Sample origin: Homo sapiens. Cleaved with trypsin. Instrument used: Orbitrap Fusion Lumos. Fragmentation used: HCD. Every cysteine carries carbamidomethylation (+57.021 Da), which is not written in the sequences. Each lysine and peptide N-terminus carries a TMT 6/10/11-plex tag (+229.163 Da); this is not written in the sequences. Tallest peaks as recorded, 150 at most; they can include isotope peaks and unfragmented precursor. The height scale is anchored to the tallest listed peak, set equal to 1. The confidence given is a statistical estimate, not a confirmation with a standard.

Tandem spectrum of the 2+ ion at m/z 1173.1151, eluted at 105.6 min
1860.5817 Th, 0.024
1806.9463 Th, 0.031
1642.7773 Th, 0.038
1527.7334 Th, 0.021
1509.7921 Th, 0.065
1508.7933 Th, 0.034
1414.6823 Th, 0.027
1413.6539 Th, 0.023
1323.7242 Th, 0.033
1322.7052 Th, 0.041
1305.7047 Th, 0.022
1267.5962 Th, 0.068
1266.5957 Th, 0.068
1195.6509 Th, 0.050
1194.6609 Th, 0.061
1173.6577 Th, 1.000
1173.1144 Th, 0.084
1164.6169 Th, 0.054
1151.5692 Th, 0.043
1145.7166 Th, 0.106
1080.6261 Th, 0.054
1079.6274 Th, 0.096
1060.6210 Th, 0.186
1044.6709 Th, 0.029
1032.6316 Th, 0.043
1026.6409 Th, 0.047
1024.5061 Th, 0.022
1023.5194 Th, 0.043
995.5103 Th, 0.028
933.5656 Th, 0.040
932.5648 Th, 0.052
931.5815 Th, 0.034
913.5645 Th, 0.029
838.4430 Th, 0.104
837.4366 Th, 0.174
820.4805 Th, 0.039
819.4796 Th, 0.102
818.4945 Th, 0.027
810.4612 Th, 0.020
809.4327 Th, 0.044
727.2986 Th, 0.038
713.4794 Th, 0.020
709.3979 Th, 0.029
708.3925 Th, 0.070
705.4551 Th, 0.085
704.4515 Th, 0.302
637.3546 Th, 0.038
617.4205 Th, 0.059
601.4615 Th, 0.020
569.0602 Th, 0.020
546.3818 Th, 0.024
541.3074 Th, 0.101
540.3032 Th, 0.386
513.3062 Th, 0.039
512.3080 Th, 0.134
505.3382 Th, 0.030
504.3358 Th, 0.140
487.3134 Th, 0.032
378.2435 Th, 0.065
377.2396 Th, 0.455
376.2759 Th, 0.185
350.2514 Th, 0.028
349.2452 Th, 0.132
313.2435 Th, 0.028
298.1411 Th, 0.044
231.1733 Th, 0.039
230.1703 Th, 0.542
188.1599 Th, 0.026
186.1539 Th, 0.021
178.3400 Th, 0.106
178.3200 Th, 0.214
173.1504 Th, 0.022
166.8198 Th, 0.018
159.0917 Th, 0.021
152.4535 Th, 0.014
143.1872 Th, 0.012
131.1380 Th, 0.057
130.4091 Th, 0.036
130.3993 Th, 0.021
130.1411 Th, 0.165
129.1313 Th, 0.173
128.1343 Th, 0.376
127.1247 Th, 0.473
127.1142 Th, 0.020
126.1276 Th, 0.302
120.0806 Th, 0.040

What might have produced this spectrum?
FYPAEWQDFLDSLQK
Estimated confidence: 0.99

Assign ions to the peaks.
230.1703 = tag ion; 127.1247 = tag reporter; 377.2396 = b1; 540.3032 = b2; 128.1343 = tag reporter; 704.4515 = y4; 126.1276 = tag reporter; 376.2759 = y1; 837.4366 = b5; 129.1313 = tag reporter; 130.1411 = tag reporter; 504.3358 = y2; 512.3080 = a2; 349.2452 = a1; 838.4430 = b5 M+1; 819.4796 = y5; 541.3074 = b2 M+1; 1079.6274 = y7; 705.4551 = y4 M+1; 1173.1144 = parent 2+; 708.3925 = b4; 1266.5957 = b8; 1267.5962 = b8 M+1; 378.2435 = b1 M+1; 1194.6609 = y8; 617.4205 = y3; 131.1380 = tag reporter; 1164.6169 = parent-NH3 2+; 1080.6261 = y7 M+1; 932.5648 = y6; 298.1411 = internal-PAE; 1151.5692 = b7; 1023.5194 = b6; 1322.7052 = y9; 120.0806 = immonium F; 933.5656 = y6 M+1; 820.4805 = y5 M+1; 231.1733 = tag ion M+1; 637.3546 = b3; 1508.7933 = y10; 487.3134 = y2-NH3; 505.3382 = y2 M+1; 709.3979 = b4 M+1; 350.2514 = a1 M+1; 1413.6539 = b9; 1305.7047 = y9-NH3; 159.0917 = immonium W

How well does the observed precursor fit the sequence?
The theoretical m/z is 1173.1145, which gives an error of +0.5 ppm.